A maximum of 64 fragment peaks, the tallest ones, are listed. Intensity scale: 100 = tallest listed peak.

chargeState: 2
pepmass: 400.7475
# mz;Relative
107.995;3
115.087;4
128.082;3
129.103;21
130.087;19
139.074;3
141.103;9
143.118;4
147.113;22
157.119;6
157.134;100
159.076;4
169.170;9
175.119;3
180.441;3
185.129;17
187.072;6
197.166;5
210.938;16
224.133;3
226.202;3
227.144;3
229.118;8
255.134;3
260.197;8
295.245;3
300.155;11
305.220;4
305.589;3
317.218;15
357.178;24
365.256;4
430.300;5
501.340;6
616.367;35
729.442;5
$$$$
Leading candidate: ALN(deam)ALGIK (99%)
PTMs: deamidation on N3
Elemental formula: C36H65N9O11
Monoisotopic mass: 799.4804 Da
Error: +0.1 ppm
Bonds covered: 7 of 7
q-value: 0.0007
Protein: Small ribosomal subunit protein uS11 (rpsK, Q0K643)
Residues: 102-109
Species: Cupriavidus necator
Neutral mass: 799.480 Da
Peak assignments: 129.103 [y1-H2O]; 130.087 [y1-NH3]; 147.113 [y1]; 157.134 [a2]; 159.076 [int N(deam)A-CO]; 185.129 [b2]; 187.072 [int N(deam)A]; 229.118 [int LN(deam)]; 260.197 [y2]; 300.155 [b3]; 317.218 [y3]; 357.178 [int N(deam)ALG]; 430.300 [y4]; 501.340 [y5]; 616.367 [y6]; 729.442 [y7]

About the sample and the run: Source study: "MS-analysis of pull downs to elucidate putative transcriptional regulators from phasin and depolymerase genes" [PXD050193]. The sample was prepared from Cupriavidus necator H16. The sample: strain: Re2058/pCB113 (derived from H16); material: promoter pull-down eluate from crude protein extract; medium: mineral salts medium with canola oil and urea; treatment: promoter DNA pull-down. For digestion, trypsin was used. Acquisition instrument: Q Exactive HF. Multiply charged fragments may be listed at their singly charged m/z, since the data were charge-deconvoluted.